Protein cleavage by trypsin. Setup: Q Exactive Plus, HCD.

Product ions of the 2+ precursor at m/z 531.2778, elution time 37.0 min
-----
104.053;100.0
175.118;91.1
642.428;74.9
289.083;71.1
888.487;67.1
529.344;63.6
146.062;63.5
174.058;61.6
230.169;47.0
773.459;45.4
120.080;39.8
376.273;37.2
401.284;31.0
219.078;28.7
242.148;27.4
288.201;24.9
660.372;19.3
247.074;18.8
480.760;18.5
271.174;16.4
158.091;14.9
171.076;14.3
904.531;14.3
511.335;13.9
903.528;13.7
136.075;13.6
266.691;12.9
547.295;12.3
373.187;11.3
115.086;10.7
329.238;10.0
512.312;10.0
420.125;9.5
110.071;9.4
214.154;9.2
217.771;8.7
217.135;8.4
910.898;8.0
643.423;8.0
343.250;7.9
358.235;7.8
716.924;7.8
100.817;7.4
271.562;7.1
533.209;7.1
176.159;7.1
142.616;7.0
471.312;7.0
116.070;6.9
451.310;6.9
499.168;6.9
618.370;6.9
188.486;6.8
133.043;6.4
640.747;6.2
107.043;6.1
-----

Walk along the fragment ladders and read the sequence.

Precursor: m/z 531.2778; charge: 2+; neutral mass: 1060.541 Da.

The y series is read from the C-terminus and starts from water plus a proton (19.018):
y1 175.118: +156.100 = R
y2 288.201: +113.083 = L/I
y3 401.284: +113.083 = L/I
y4 529.344: +128.060 = Q
y5 642.428: +113.084 = L/I
y6 773.459: +131.031 = M
y7 888.487: +115.028 = D
From the last y ion to the intact peptide (MH+): 173.06 = M with the terminal +42.01

The b series is read from the N-terminus and starts from a proton (1.007):
b1 174.058: +173.051 = M with the terminal +42.01
b2 289.083: +115.025 = D
b3 420.125: +131.042 = M
b4 533.209: +113.084 = L/I

matched_peptide = (+42.01)-MDMLQILR; calculated_mass = 1060.541 Da. The mass differences alone cannot distinguish L from I.

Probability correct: 99%
Peak identities: 175.118 = y(1); 288.201 = y(2); 401.284 = y(3); 529.344 = y(4); 642.428 = y(5); 773.459 = y(6); 888.487 = y(7); 174.058 = b(1); 289.083 = b(2); 420.125 = b(3); 533.209 = b(4); 158.091 = y(1)-NH3; 271.174 = y(2)-NH3; 511.335 = y(4)-H2O; 512.312 = y(4)-NH3; 146.062 = a(1); 214.154 = int. LQ-CO; 219.078 = int. DM-CO; 242.148 = int. LQ; 247.074 = int. DM; 373.187 = int. MLQ; 104.053 = M immonium